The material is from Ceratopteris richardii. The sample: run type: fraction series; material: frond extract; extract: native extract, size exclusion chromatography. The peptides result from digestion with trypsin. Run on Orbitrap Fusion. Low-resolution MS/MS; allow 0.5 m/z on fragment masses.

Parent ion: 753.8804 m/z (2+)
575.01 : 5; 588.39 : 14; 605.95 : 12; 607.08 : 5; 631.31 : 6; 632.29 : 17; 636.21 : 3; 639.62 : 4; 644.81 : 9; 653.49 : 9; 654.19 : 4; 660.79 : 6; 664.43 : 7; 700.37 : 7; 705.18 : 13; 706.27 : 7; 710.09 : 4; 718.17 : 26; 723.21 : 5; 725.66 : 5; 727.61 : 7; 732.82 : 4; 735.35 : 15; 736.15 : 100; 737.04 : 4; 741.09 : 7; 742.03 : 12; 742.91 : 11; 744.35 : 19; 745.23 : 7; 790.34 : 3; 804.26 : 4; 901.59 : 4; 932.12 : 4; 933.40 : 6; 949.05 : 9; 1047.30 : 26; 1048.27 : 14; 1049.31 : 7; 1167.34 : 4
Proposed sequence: FALQN(deam)GAVVSEAGSR [highly likely, 90%]
PTMs: deamidation on N5; Elemental formula: C64H103N19O23; Intensity explained: 29%; Protein: Uncharacterized protein (KP509_03G026300, A0A8T2V4Z3); Species: Ceratopteris richardii; Stretches of unproven order: F1-A2, S10-R15
Matched peaks:
575.01 : 5 (b5); 588.39 : 14 (y12(2+)); 605.95 : 12 (y6); 607.08 : 5 (y6 isotope); 631.31 : 6 (?); 632.29 : 17 (b6); 636.21 : 3 (?); 639.62 : 4 (?); 644.81 : 9 (y13(2+)); 653.49 : 9 (?); 654.19 : 4 (?); 660.79 : 6 (?); 664.43 : 7 (?); 700.37 : 7 (?); 705.18 : 13 (y7); 706.27 : 7 (y7 isotope); 710.09 : 4 (?); 718.17 : 26 (?); 723.21 : 5 (?); 725.66 : 5 (?); 727.61 : 7 (?); 732.82 : 4 (?); 735.35 : 15 (?); 736.15 : 100 (?); 737.04 : 4 (?); 741.09 : 7 (?); 742.03 : 12 (?); 742.91 : 11 (?); 744.35 : 19 (?); 745.23 : 7 (?); 790.34 : 3 (?); 804.26 : 4 (y8); 901.59 : 4 (?); 932.12 : 4 (?); 933.40 : 6 (?); 949.05 : 9 (?); 1047.30 : 26 (y11); 1048.27 : 14 (y11 isotope); 1049.31 : 7 (?); 1167.34 : 4 (?)